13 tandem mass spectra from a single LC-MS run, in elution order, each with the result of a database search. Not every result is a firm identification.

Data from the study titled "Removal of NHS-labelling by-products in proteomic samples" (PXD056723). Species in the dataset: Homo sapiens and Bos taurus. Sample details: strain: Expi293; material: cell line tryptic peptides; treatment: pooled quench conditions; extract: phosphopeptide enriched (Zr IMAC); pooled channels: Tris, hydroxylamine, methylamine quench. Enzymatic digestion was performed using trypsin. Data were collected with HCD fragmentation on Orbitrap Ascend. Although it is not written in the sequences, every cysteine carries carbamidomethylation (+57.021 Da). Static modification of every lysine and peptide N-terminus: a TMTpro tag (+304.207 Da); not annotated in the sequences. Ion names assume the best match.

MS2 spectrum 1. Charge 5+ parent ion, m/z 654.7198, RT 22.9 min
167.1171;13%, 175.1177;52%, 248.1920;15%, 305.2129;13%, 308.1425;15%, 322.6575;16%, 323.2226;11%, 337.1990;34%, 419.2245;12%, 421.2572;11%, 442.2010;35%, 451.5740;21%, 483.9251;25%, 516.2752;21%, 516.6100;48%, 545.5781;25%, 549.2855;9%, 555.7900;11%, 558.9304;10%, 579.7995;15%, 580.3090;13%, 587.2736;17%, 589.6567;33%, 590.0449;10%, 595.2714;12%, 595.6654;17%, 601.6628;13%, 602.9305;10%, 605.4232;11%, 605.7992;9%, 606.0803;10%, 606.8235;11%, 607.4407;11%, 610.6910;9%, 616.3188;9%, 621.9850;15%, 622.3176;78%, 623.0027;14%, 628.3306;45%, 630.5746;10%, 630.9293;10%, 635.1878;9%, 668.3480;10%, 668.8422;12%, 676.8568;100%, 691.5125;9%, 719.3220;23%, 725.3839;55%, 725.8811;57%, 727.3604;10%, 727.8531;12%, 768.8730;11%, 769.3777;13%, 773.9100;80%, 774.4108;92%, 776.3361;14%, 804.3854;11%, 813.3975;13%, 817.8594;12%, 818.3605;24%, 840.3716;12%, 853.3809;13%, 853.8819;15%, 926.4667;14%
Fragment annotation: 175.1177 = y1 +R, 579.7995 = y10^2+, 628.3306 = y11^2+ +P, 419.2245 = y11^3+, 676.8568 = y12^2+ +P, 451.5740 = y12^3+, 725.3839 = y13^2+ +P, 483.9251 = y13^3+, 773.9100 = y14^2+ +P, 516.2752 = y14^3+, 719.3220 = b10^2+, 776.3361 = b11^2+ +N, 668.3480 = y12-NH3^2+, 727.3604 = b11-H3PO4^2+, 817.8594 = b12-H2O^2+, 818.3605 = b12-NH3^2+, 813.3975 = b13-H3PO4^2+, 853.3809 = b13-H2O^2+, 305.2129 = cleaved tag, 725.8811 = y13^2+ 13C, 774.4108 = y14^2+ 13C, 853.8819 = b13-H2O^2+ 13C
What it could be:
1. QRSHSGTS(+79.97)PDNTAPPPPPPRPQPSHSR, 35%
2. QRS(+79.97)HSGTSPDNTAPPPPPPRPQPSHSR, 25%
3. QRSHS(+79.97)GTSPDNTAPPPPPPRPQPSHSR, 25%
4. QRSHSGT(+79.97)SPDNTAPPPPPPRPQPSHSR, 5%
From protein: RalBP1-associated Eps domain-containing protein 1 (REPS1, Q96D71)

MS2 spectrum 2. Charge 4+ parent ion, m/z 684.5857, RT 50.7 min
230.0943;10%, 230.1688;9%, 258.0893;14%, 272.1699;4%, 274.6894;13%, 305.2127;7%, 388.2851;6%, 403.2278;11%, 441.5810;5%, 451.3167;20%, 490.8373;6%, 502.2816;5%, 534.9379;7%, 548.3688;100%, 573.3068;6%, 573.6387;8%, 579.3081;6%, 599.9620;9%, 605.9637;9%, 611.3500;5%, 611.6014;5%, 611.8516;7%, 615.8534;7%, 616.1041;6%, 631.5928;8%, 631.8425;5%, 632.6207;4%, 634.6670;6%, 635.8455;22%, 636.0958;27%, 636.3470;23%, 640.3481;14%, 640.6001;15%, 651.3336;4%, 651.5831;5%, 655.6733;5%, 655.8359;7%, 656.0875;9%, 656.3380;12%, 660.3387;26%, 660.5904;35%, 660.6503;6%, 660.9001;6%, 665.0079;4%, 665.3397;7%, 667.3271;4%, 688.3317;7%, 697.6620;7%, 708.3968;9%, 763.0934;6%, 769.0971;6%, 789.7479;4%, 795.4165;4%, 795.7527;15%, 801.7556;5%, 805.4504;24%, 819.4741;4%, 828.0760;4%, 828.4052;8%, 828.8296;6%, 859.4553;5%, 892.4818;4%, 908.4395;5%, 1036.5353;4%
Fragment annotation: 451.3167 = y1 +K, 548.3688 = y2 +P, 274.6894 = y2^2+, 708.3968 = y3 +C, 805.4504 = y4 +P, 403.2278 = y4^2+, 656.3380 = b9-H3PO4^2+, 305.2127 = cleaved tag
What it could be:
1. SFTNFRNGT(+79.97)S(+79.97)IIQPCPK, 65%
2. SFT(+79.97)NFRNGTS(+79.97)IIQPCPK, 10%
3. S(+79.97)FTNFRNGTS(+79.97)IIQPCPK, 10%
From protein: Vacuolar protein sorting-associated protein 52 homolog (VPS52, E1BDC9)

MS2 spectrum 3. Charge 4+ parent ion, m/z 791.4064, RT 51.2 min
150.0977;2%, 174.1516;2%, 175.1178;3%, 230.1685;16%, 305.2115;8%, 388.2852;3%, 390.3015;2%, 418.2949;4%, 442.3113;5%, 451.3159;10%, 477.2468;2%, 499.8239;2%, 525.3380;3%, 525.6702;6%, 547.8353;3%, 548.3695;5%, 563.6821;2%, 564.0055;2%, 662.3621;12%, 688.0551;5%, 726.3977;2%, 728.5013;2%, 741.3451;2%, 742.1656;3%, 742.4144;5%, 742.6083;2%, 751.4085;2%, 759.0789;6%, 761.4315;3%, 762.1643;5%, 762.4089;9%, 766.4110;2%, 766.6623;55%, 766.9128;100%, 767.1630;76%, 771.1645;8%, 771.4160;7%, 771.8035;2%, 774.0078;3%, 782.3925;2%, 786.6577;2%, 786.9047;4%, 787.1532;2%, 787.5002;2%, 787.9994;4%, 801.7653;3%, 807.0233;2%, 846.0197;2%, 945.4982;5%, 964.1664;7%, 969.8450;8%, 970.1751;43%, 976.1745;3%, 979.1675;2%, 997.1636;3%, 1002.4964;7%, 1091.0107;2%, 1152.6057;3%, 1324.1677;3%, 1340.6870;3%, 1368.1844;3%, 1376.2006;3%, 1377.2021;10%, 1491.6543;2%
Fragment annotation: 451.3159 = y1 +K, 442.3113 = y2^2+ +K, 499.8239 = y3^2+ +D, 787.9994 = y6^2+ +SGK, 525.6702 = y6^3+, 564.0055 = y7^3+ +D, 782.3925 = y12^3+, 418.2949 = b1 +I, 662.3621 = b3 +ED, 761.4315 = b4 +V, 1152.6057 = y13-H3PO4^2+, 1324.1677 = y16-H3PO4^2+, 1002.4964 = b7-H3PO4, 390.3015 = a1, 766.9128 = parent-H3PO4^4+, 786.9047 = parent-H2O^4+, 787.1532 = parent-NH3^4+, 305.2115 = cleaved tag, 767.1630 = parent-H3PO4^4+ 13C
What it could be:
1. IEDVGS(+79.97)DEEDDSGKDKK, 98%
Calculated mass: 3161.6123 Da; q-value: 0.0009; Residues whose order the peaks leave open: E2-D3, S6-D10, S12-K14

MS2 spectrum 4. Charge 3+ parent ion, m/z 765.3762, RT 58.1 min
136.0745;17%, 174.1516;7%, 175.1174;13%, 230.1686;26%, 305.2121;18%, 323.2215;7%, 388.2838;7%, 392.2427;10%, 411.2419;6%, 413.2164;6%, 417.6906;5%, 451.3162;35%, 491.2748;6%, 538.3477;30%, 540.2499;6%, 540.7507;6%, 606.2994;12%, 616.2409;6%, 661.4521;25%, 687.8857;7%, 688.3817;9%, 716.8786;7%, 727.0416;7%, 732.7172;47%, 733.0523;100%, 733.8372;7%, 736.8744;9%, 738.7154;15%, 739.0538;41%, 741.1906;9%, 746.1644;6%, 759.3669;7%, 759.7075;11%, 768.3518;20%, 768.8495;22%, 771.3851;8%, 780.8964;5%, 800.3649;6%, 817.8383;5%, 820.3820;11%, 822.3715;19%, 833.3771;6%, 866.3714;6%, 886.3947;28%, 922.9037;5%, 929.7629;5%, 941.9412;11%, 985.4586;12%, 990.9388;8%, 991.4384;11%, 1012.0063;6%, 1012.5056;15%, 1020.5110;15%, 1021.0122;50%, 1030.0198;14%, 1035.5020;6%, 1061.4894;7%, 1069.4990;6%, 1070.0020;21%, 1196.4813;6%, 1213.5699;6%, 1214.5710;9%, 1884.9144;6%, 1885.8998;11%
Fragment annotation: 451.3162 = y1 +K, 661.4521 = y3 +PL, 736.8744 = y9^2+, 491.2748 = b2 +AD, 606.2994 = b3 +D, 822.3715 = b5 +TD, 733.8372 = b10^2+, 687.8857 = y9-H3PO4^2+, 768.3518 = b11-H3PO4^2+, 732.7172 = parent-H3PO4^3+, 759.3669 = parent-H2O^3+, 305.2121 = cleaved tag, 688.3817 = y9-H3PO4^2+ 13C, 733.0523 = parent-H3PO4^3+ 13C, 759.7075 = parent-H2O^3+ 13C, 768.8495 = b11-H3PO4^2+ 13C
What it could be:
1. ADDTDSQSWRS(+79.97)PLK, 85%
Calculated mass: 2293.1237 Da; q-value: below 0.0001; From protein: Isoform 8 of Filamin-B (FLNB, O75369-8); Residues whose order the peaks leave open: A1-D2, T4-D5, S6-R10, P12-L13

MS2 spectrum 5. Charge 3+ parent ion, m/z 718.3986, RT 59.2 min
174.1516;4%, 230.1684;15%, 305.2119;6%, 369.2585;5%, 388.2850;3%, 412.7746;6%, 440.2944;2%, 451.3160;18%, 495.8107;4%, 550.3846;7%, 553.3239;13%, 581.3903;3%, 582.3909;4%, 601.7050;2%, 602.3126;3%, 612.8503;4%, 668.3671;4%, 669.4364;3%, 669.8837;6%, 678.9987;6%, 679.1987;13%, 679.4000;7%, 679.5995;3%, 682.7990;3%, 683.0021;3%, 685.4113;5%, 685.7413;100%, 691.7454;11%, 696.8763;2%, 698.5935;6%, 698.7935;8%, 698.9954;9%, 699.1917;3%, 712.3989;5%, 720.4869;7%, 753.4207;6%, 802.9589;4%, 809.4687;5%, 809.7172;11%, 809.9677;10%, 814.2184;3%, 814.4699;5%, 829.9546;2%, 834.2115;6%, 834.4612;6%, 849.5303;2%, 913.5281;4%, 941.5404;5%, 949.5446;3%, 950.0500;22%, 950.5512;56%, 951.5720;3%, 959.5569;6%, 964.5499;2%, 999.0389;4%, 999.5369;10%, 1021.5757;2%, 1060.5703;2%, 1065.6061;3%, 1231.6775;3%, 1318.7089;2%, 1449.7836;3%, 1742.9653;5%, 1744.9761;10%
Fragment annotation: 451.3160 = y1 +K, 550.3846 = y2 +V, 720.4869 = y4 +GL, 849.5303 = y5 +E, 1065.6061 = y7 +DT, 369.2585 = b1^2+ +K, 412.7746 = b2^2+ +S, 602.3126 = b5^2+ +PS(+79.97)D, 1231.6775 = y9-H3PO4, 1318.7089 = y10-H3PO4, 495.8107 = b4-H3PO4^2+, 553.3239 = b5-H3PO4^2+, 668.3671 = b7-H3PO4^2+, 696.8763 = b8-H3PO4^2+, 753.4207 = b9-H3PO4^2+, 802.9589 = b10-H3PO4^2+, 685.7413 = parent-H3PO4^3+, 712.3989 = parent-H2O^3+, 305.2119 = cleaved tag
What it could be:
1. KSPS(+79.97)DTEGLVK, 95%
Calculated mass: 2152.1962 Da; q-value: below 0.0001; Residues whose order the peaks leave open: P3-S4, G8-L9

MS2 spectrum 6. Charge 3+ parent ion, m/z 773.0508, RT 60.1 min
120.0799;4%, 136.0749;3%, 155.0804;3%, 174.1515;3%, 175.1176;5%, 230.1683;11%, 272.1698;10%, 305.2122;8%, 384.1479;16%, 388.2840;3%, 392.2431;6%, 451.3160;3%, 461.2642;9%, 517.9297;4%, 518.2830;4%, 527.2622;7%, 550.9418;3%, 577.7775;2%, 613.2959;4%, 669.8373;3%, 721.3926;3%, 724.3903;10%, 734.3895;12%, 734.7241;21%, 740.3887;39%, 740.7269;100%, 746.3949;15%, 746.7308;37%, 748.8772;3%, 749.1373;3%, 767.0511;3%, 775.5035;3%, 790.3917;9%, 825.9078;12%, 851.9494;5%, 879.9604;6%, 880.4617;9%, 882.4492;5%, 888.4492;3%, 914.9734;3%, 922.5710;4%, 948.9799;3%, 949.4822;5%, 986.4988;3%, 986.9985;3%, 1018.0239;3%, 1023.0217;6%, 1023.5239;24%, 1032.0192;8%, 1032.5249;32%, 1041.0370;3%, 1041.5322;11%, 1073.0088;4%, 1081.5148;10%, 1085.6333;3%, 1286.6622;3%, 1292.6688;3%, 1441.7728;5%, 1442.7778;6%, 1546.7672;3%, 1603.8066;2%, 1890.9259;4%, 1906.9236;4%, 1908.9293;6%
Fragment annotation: 175.1176 = y1 +R, 272.1698 = y2 +P, 775.5035 = y4 +AK, 922.5710 = y5 +F, 1085.6333 = y6 +Y, 1441.7728 = y11, 721.3926 = y11^2+, 879.9604 = y14^2+ +GPY, 392.2431 = b1 +S, 461.2642 = b2-H3PO4, 518.2830 = b3-H3PO4, 740.3887 = parent-H3PO4^3+, 767.0511 = parent-H2O^3+, 120.0799 = imm. F, 136.0749 = imm. Y, 305.2122 = cleaved tag, 740.7269 = parent-H3PO4^3+ 13C, 880.4617 = y14^2+ 13C, 1442.7778 = y11 13C
What it could be:
1. SS(+79.97)GPYGGGGQYFAKPR, 95%
Calculated mass: 2316.1549 Da; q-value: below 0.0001; Residues whose order the peaks leave open: G3-Y5, G6-Q10, A13-K14

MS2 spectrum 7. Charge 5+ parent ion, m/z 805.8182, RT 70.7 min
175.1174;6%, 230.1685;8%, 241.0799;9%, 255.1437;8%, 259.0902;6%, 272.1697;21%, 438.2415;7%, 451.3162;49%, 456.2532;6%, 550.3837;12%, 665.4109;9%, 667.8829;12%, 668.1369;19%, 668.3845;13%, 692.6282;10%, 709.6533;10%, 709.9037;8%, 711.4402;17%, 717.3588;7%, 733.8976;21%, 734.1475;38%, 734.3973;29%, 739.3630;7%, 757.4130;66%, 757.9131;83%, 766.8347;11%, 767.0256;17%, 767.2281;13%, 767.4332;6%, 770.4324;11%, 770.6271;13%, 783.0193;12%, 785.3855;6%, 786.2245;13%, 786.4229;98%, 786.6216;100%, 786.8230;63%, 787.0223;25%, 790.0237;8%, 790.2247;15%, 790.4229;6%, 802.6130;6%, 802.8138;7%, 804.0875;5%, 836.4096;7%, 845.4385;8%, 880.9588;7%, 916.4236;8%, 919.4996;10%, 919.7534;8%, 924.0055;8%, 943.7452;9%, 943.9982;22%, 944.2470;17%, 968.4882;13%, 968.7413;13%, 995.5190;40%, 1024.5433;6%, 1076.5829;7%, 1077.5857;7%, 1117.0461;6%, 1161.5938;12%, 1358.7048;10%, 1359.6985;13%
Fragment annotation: 175.1174 = y1 +R, 272.1697 = y2 +P, 456.2532 = y4 +PS, 785.3855 = y7 +SNQ, 995.5190 = y9 +PI, 711.4402 = b7^2+, 255.1437 = y2-NH3, 438.2415 = y4-H2O, 1161.5938 = y11-H3PO4, 786.2245 = parent-H3PO4^5+
What it could be:
1. KIEITVEPSQRPGTAINRS(+79.97)PS(+79.97)PISNQPSPR, 40%
2. KIEITVEPS(+79.97)QRPGTAINRSPS(+79.97)PISNQPSPR, 10%

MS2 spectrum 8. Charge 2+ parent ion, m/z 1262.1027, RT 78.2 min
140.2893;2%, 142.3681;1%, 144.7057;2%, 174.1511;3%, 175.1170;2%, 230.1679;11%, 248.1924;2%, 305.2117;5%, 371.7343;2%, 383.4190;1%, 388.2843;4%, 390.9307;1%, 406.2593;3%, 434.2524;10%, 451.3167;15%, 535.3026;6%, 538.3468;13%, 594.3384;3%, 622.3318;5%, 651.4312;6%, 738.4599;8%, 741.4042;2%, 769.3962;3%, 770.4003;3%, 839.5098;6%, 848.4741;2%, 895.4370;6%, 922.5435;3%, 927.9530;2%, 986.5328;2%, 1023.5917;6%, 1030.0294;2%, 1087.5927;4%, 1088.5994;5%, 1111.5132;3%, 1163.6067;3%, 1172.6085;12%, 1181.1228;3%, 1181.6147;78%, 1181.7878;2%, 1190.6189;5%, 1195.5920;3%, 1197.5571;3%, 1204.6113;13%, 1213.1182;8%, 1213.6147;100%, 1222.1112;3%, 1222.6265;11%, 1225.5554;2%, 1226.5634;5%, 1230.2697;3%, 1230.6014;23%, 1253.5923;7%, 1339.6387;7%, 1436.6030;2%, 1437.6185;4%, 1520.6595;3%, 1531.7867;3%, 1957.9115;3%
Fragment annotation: 451.3167 = y1 +K, 538.3468 = y2 +S, 651.4312 = y3 +L, 738.4599 = y4 +S, 839.5098 = y5 +T, 986.5328 = y6 +M(+15.99), 1087.5927 = y7 +T, 434.2524 = b1 +E, 535.3026 = b2 +T, 622.3318 = b3 +S, 769.3962 = b4 +F, 1436.6030 = b10, 922.5435 = y6-CH4SO, 1023.5917 = y7-CH4SO, 895.4370 = b6-H3PO4, 1111.5132 = b8-H3PO4, 1225.5554 = b9-H3PO4, 406.2593 = a1, 594.3384 = a3, 741.4042 = a4, 1213.1182 = parent-H3PO4^2+, 1253.5923 = parent-NH3^2+, 305.2117 = cleaved tag, 1088.5994 = y7 13C, 1437.6185 = b10 13C
What it could be:
1. ETSFGS(+79.97)SENITM(+15.99)TSLSK, 65%
2. ETSFGSS(+79.97)ENITM(+15.99)TSLSK, 30%
From protein: Synergin gamma (SYNRG, Q9UMZ2)

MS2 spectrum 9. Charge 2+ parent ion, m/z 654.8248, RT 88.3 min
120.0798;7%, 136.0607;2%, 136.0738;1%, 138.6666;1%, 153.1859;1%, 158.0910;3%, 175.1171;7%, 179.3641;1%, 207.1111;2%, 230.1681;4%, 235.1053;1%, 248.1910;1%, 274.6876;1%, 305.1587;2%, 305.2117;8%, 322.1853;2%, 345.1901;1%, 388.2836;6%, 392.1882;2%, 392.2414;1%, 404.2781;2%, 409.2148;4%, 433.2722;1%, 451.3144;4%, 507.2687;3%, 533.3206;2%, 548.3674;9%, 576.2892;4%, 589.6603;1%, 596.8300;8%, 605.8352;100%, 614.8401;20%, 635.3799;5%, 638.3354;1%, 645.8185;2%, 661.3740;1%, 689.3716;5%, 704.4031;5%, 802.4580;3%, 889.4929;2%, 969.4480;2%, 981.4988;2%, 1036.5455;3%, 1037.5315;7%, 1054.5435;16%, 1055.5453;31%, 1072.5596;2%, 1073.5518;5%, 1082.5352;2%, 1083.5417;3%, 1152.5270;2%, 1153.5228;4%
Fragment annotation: 175.1171 = y1 +R, 322.1853 = y2 +F, 409.2148 = y3 +S, 635.3799 = y5 +LL, 392.2414 = b1 +S, 507.2687 = b2 +D, 158.0910 = y1-NH3, 305.1587 = y2-NH3, 392.1882 = y3-NH3, 704.4031 = y6-H3PO4, 576.2892 = b3-H3PO4, 689.3716 = b4-H3PO4, 802.4580 = b5-H3PO4, 889.4929 = b6-H3PO4, 969.4480 = b6-H2O, 1036.5455 = b7-H3PO4, 605.8352 = parent-H3PO4^2+, 645.8185 = parent-H2O^2+, 207.1111 = SF-CO internal, 235.1053 = SF internal, 120.0798 = imm. F, 305.2117 = cleaved tag
What it could be:
1. SDS(+79.97)LLSFR, 99%
Calculated mass: 1307.6447 Da; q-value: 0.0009; Residues whose order the peaks leave open: none

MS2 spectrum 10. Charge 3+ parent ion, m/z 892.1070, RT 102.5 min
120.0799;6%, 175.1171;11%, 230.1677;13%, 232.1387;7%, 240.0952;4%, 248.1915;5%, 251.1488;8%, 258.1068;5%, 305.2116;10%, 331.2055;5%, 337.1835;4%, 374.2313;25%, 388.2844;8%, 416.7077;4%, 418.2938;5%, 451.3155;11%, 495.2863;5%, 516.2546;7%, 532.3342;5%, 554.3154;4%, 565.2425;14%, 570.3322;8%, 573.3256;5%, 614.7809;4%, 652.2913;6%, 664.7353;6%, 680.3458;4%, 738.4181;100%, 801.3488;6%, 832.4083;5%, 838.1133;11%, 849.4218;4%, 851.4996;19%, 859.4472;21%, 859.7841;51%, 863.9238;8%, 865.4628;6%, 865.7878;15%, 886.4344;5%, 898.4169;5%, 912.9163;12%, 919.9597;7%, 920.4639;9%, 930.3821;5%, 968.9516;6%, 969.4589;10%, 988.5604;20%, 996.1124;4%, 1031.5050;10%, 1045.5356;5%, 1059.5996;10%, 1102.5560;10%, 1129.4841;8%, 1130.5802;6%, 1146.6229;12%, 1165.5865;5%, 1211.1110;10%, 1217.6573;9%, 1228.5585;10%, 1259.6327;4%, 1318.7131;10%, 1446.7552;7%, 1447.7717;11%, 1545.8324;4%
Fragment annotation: 175.1171 = y1 +R, 232.1387 = y2 +G, 331.2055 = y3 +V, 570.3322 = y6 +PAA, 738.4181 = y8 +PA, 851.4996 = y9 +L, 988.5604 = y10 +H, 1059.5996 = y11 +A, 1146.6229 = y12 +S, 1217.6573 = y13 +A, 1318.7131 = y14 +T, 1446.7552 = y15 +Q, 1545.8324 = y16 +V, 801.3488 = b4, 930.3821 = b5 +E, 1129.4841 = b7 +QA, 1228.5585 = b8 +V, 968.9516 = b15^2+, 652.2913 = b3-H2O, 832.4083 = b5-H3PO4, 1031.5050 = b7-H3PO4, 1130.5802 = b8-H3PO4, 919.9597 = b15-H3PO4^2+, 859.4472 = parent-H3PO4^3+, 886.4344 = parent-NH3^3+, 240.0952 = EQ-H2O internal, 251.1488 = HL internal, 258.1068 = EQ internal, 337.1835 = PAPA internal, 305.2116 = cleaved tag, 859.7841 = parent-H3PO4^3+ 13C, 920.4639 = b15-H3PO4^2+ 13C, 969.4589 = b15^2+ 13C
What it could be:
1. S(+79.97)PTMEQAVQTASAHLPAPAAVGR, 99%
Calculated mass: 2673.3270 Da; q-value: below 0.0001; From protein: Protein LSM14 homolog A (LSM14A, Q8ND56); Residues whose order the peaks leave open: S1-M4, Q6-A7, P16-A17, P18-A20

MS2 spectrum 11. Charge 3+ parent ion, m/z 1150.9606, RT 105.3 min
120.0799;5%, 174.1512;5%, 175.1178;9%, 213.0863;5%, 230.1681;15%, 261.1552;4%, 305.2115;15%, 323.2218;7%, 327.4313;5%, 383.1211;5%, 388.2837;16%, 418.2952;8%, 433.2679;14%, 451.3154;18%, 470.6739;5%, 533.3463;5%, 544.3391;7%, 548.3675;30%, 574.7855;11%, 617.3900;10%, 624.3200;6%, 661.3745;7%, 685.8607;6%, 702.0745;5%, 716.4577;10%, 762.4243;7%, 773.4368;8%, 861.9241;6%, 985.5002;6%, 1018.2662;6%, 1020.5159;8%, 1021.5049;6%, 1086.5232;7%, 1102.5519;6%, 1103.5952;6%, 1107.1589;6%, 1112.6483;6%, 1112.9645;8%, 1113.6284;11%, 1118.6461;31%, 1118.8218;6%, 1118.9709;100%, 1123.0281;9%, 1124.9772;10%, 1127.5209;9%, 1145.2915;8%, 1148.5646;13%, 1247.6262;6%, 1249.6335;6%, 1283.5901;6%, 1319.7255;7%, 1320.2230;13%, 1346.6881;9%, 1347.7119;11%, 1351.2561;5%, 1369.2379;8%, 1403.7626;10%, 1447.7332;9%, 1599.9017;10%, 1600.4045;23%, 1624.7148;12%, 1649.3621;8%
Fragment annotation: 451.3154 = y1 +K, 548.3675 = y2 +P, 433.2679 = b1 +Q, 661.3745 = b3 +VE, 762.4243 = b4 +T, 1020.5159 = b6 +EE, 1148.5646 = b8 +AG, 1247.6262 = b9 +V, 1346.6881 = b10 +V, 1447.7332 = b11 +T, 617.3900 = y3-H3PO4, 716.4577 = y4-H3PO4, 1145.2915 = parent-NH3^3+, 305.2115 = cleaved tag
What it could be:
1. QVETEEAGVVTTATASVNLKVS(+79.97)PK, 98%
Calculated mass: 3449.8840 Da; From protein: PC4 and SFRS1-interacting protein (PSIP1, O75475); Residues whose order the peaks leave open: V2-E3, A7-G8, T12-S22

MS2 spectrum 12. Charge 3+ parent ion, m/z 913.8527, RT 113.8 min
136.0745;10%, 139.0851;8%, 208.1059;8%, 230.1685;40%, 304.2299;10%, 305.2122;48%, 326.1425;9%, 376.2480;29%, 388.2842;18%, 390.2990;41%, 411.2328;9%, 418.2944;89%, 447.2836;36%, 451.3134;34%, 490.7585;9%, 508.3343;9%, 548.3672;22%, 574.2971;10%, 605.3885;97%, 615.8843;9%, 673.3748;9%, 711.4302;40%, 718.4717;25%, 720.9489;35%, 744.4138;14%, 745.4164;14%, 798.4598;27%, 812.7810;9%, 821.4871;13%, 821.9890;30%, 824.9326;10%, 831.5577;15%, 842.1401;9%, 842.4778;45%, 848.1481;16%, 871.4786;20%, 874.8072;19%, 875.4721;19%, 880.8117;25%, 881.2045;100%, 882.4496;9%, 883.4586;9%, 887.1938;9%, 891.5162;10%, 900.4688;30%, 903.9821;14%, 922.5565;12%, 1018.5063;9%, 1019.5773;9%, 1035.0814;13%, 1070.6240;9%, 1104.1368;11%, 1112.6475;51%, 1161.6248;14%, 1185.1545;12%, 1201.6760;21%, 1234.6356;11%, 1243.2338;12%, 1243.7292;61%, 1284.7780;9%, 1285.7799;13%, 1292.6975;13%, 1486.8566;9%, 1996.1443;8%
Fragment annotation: 451.3134 = y1 +K, 711.4302 = y3 +PY, 798.4598 = y4 +S, 615.8843 = y5^2+ +K, 720.9489 = y7^2+ +PL, 1161.6248 = y15^2+, 418.2944 = b1 +I, 1019.5773 = b7, 1112.6475 = y15-H3PO4^2+, 1201.6760 = b9-H3PO4, 922.5565 = b12-H3PO4^2+, 390.2990 = a1, 881.2045 = parent-H3PO4^3+, 326.1425 = PGGN internal, 136.0745 = imm. Y, 305.2122 = cleaved tag
What it could be:
1. IPGGNIYIS(+79.97)PLKSPYK, 90%
Calculated mass: 2738.5594 Da; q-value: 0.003; From protein: Retinoblastoma-associated protein (RB1, P06400); Residues whose order the peaks leave open: P2-Y7, I8-S9, P10-L11, P14-Y15

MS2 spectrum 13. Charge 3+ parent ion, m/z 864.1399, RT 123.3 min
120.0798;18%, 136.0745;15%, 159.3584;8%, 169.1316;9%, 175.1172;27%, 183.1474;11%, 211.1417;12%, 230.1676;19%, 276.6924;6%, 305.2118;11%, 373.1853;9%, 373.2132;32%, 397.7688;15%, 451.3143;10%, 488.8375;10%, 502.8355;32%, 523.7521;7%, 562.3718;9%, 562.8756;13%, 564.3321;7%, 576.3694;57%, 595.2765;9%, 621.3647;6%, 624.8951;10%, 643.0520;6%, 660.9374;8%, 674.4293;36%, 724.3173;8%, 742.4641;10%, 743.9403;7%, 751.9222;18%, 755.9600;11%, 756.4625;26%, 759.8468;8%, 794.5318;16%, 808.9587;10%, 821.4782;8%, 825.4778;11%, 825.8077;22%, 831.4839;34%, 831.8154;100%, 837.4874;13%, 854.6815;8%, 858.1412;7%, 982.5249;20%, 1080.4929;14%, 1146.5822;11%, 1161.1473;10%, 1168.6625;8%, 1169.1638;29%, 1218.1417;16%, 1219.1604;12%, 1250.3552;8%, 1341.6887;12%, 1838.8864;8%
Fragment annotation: 175.1172 = y1 +R, 373.2132 = y3 +PT, 1080.4929 = y10, 794.5318 = b2 +GK, 397.7688 = b2^2+, 502.8355 = b4^2+ +PI, 576.3694 = b5^2+ +F, 624.8951 = b6^2+ +P, 674.4293 = b7^2+ +V, 755.9600 = b8^2+ +Y, 982.5249 = y10-H3PO4, 831.4839 = parent-H3PO4^3+, 858.1412 = parent-H2O^3+, 120.0798 = imm. F, 136.0745 = imm. Y, 305.2118 = cleaved tag
What it could be:
1. GKPIFPVYPLVGSSS(+79.97)PTR, 55%
2. GKPIFPVYPLVGS(+79.97)SSPTR, 20%
3. GKPIFPVYPLVGSS(+79.97)SPTR, 10%
From protein: Ankyrin repeat domain-containing protein SOWAHB (SOWAHB, A6NEL2)